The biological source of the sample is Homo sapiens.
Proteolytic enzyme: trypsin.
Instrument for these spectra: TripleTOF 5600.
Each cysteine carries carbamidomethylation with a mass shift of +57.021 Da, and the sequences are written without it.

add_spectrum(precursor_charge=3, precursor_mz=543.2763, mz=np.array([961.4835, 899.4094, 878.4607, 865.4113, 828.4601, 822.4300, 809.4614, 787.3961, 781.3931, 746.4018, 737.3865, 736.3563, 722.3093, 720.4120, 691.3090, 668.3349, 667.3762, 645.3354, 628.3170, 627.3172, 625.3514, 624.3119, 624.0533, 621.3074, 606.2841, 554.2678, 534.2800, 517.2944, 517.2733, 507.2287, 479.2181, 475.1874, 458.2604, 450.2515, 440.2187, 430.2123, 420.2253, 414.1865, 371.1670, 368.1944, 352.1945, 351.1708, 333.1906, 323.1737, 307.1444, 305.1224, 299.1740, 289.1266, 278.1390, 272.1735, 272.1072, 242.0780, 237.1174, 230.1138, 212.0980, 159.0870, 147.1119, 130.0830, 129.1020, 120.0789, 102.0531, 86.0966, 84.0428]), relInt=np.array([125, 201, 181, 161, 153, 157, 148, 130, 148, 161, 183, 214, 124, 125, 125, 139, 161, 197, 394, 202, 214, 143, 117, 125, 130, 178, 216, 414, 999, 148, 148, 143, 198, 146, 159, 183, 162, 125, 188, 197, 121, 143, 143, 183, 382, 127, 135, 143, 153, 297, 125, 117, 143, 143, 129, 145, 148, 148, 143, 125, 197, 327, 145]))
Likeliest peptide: NPGVWLNTTQPLCK - 99%
Mods: only the fixed ones | Molecular formula: C72H114N20O21S | Calculated monoisotopic mass: 1626.8188 Da | Mass error: -7.2 ppm | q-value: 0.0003
Peak annotations: 517.2733: y4 | 628.3170: y5-NH3 | 307.1444: y2 | 86.0966: L/I immonium | 368.1944: b4 | 645.3354: y5 | 323.1737: y5(2+) | 554.2678: b5 | 420.2253: y3 | 865.4113: b8-NH3 | 147.1119: y1 | 781.3931: b7 | 130.0830: y1-NH3 | 84.0428: Q-NH3 immonium | 129.1020: y1-H2O | 351.1708: b4-NH3 | 212.0980: b2 | 961.4835: y8